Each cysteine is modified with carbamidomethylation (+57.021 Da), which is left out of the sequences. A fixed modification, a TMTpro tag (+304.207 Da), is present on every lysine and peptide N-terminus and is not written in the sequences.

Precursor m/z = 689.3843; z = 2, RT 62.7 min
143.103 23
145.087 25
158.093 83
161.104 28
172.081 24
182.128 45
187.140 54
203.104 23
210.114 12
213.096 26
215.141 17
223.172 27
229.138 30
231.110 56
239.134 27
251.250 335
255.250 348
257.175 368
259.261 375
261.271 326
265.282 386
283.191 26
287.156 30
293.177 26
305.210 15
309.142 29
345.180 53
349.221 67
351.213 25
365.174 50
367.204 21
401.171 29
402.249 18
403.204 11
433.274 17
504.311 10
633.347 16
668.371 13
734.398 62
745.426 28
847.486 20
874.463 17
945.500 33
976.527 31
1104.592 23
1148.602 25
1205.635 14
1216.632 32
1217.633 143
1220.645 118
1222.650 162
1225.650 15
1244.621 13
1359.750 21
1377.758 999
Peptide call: QAETLEQVR (probable, 90%)
Formula: C52[13C]7H101N15[15N]2O20 | Error: -3.2 ppm | Bonds covered: 7 of 8 | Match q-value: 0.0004 | Observed mass: 1376.754 Da | Residues whose order the peaks leave open: V8-R9
Labelled peaks: y3 402.249; y6 745.426; y7 874.463; y8 945.500; b1 433.274; b2 504.311; b3 633.347; b4 734.398; b5 847.486; b6 976.527; b7 1104.592; y1-NH3 158.093

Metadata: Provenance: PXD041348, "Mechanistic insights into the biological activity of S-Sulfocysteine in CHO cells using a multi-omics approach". Source organism: Cricetulus griseus. Recorded for this sample: run type: fraction series; strain: CHO-K1 GS; material: cells; extract: tryptic peptides, high pH reversed-phase fraction; fraction: fraction 1. Protease used: trypsin. MS used: timsTOF Pro.